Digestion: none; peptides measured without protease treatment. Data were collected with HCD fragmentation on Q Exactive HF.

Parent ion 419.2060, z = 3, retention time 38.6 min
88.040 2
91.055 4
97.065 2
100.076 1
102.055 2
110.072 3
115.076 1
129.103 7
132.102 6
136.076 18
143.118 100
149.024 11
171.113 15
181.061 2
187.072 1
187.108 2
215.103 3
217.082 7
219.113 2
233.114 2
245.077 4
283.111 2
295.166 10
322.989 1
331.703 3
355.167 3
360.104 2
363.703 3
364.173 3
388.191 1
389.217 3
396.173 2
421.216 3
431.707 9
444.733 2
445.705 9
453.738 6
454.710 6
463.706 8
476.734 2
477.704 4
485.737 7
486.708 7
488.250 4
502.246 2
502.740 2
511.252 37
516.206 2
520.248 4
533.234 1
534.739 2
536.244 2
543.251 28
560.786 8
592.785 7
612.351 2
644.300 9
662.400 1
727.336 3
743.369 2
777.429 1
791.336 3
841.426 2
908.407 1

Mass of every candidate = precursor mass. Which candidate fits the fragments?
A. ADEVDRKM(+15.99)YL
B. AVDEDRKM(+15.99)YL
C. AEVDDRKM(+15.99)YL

B fits best.

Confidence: 99%
Fragment assignments: 132.102 -> y1+ +L; 295.166 -> y2+ +Y; 363.703 -> y5++ +RKM(+15.99); 841.426 -> y6+ +D; 421.216 -> y6++; 485.737 -> y7++ +E; 543.251 -> y8++ +D; 592.785 -> y9++ +V; 171.113 -> b2+ +AV; 662.400 -> y5-CH4SO+; 331.703 -> y5-CH4SO++; 777.429 -> y6-CH4SO+; 389.217 -> y6-CH4SO++; 453.738 -> y7-CH4SO++; 476.734 -> y7-H2O++; 511.252 -> y8-CH4SO++; 534.739 -> y8-NH3++; 560.786 -> y9-CH4SO++; 143.118 -> a2+; 187.108 -> internal VD-CO; 215.103 -> internal VD; 217.082 -> internal DE-CO; 245.077 -> internal DE; 360.104 -> internal DED; 516.206 -> internal DEDR; 88.040 -> imm(D); 102.055 -> imm(E); 136.076 -> imm(Y)